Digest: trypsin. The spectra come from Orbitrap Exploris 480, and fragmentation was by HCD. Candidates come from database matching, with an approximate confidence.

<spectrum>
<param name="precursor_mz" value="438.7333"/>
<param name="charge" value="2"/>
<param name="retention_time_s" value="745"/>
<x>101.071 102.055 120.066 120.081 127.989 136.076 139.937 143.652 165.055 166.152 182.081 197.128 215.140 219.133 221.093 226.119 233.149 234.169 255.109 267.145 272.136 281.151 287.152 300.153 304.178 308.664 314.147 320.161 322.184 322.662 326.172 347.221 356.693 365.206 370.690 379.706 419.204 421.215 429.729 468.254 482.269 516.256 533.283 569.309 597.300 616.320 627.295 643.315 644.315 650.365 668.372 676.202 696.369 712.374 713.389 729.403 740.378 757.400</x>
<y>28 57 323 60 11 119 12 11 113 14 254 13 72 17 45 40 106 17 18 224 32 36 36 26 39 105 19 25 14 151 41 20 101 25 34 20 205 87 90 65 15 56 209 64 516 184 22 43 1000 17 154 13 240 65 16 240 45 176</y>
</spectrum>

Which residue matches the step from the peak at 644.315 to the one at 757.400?
The peaks are 113.085 apart, matching leucine or isoleucine (L/I) with residue mass 113.084.

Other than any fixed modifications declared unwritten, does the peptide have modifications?
No, nothing to report.

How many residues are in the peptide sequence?
Length: 7 residues.

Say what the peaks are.
imm. Q 101.071 | y1-H2O 102.055 | y1 120.066 | imm. F 120.081 | y2-H2O 215.140 | internal-PQ 226.119 | y2 233.149 | internal-RD 272.136 | b2-NH3 287.152 | b2 304.178 | b5-NH3++ 314.147 | b5++ 322.662 | b6-NH3++ 370.690 | b3 419.204 | precursor-H2O++ 429.729 | b4 516.256 | a5 616.320 | b5-NH3 627.295 | b5 644.315 | a6 729.403 | b6-NH3 740.378 | b6 757.400

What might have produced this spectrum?
FRDPQLT, 99%

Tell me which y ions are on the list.
y1 and y2.